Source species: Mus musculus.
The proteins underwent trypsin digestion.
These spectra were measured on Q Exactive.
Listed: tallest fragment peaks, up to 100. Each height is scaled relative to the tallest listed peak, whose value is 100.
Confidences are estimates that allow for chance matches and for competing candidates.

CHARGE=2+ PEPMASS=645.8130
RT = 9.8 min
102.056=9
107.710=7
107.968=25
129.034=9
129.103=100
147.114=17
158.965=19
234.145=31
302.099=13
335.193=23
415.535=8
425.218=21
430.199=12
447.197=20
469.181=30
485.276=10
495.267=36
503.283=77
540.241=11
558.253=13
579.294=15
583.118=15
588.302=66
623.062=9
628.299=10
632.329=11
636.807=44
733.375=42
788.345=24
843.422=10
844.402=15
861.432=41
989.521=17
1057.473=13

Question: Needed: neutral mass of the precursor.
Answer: From (m/z − 1.00728) × 2 we get 1289.611 Da.

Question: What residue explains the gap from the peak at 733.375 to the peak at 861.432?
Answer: Taking the difference yields 128.057, in agreement with glutamine (Q), residue mass 128.059.

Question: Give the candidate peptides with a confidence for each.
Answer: DGEKQTEPATSK [confident]

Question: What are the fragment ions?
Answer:
  129.103 y(1)-18
  503.283 y(5)
  588.302 y(11)^2
  636.807 p-18^2
  733.375 y(7)
  861.432 y(8)
  495.267 y(9)^2
  234.145 y(2)
  788.345 b(7)
  335.193 y(3)
  989.521 y(9)
  147.114 y(1)
  579.294 y(11)-18^2
  844.402 y(8)-17
  558.253 b(5)
  302.099 b(3)
  1057.473 b(10)
  430.199 b(4)
  632.329 y(6)
  540.241 b(5)-18
  843.422 y(8)-18
  485.276 y(5)-18
  102.056 immonium E

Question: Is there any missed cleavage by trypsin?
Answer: Total missed: 1 (after K4).

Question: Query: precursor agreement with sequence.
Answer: Error +1.2 ppm vs. calculated m/z 645.8122.

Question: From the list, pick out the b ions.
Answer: b3, b4, b5, b7 and b10.